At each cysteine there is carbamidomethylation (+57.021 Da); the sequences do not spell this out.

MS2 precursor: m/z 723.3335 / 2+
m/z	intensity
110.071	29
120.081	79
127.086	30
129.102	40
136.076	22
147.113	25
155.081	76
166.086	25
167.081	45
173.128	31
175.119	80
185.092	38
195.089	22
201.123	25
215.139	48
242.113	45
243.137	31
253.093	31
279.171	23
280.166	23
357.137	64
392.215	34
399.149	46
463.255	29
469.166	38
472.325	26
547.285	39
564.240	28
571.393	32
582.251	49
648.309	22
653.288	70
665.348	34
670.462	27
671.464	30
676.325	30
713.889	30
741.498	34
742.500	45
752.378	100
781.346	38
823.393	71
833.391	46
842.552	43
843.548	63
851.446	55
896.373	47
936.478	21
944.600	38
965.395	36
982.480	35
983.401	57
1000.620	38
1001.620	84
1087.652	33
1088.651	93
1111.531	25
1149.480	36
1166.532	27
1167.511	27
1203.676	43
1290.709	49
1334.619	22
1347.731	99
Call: DHDTLAQDSPSLF
How sure: 99%
Calculated mass: 1444.6470 Da
Precursor error: +3.7 ppm
Cleavages seen: 9 of 12
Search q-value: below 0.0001
Source protein: HCLS1-binding protein 3 (Hs1bp3, Q3TC93)
Taxon: Mus musculus
Stretches of unproven order: D1-H2, D3-T4, P10-S11
Assigned peaks:
110.071	29	imm(H)
120.081	79	imm(F)
127.086	30	?
129.102	40	?
136.076	22	?
147.113	25	?
155.081	76	?
166.086	25	y1+
167.081	45	?
173.128	31	?
175.119	80	?
185.092	38	?
195.089	22	?
201.123	25	?
215.139	48	?
242.113	45	?
243.137	31	?
253.093	31	b2+
279.171	23	y2+
280.166	23	?
357.137	64	?
392.215	34	?
399.149	46	?
463.255	29	y4+
469.166	38	b4+
472.325	26	?
547.285	39	?
564.240	28	b5-H2O+
571.393	32	?
582.251	49	b5+
648.309	22	?
653.288	70	b6+
665.348	34	?
670.462	27	?
671.464	30	?
676.325	30	?
713.889	30	?
741.498	34	?
742.500	45	?
752.378	100	?
781.346	38	b7+
823.393	71	?
833.391	46	?
842.552	43	?
843.548	63	?
851.446	55	?
896.373	47	b8+
936.478	21	?
944.600	38	?
965.395	36	b9-H2O+
982.480	35	?
983.401	57	b9+
1000.620	38	?
1001.620	84	?
1087.652	33	?
1088.651	93	?
1111.531	25	?
1149.480	36	b11-H2O+
1166.532	27	?
1167.511	27	?
1203.676	43	?
1290.709	49	?
1334.619	22	?
1347.731	99	?
Probably co-isolated: GHPDLQGQPADDIFESIGDR [z=3] - 175.119 (y1+), 195.089 (b2+), 547.285 (y5+), 648.309 (b6+), 676.325 (y6+), 823.393 (y7+), 833.391 (b8+), 936.478 (y8+), 1166.532 (y10+), 1334.619 (y12+)

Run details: The biological material was derived from Mus musculus. The peptides come from proteins digested with trypsin. Instrument = Orbitrap Exploris 480; fragmentation = HCD.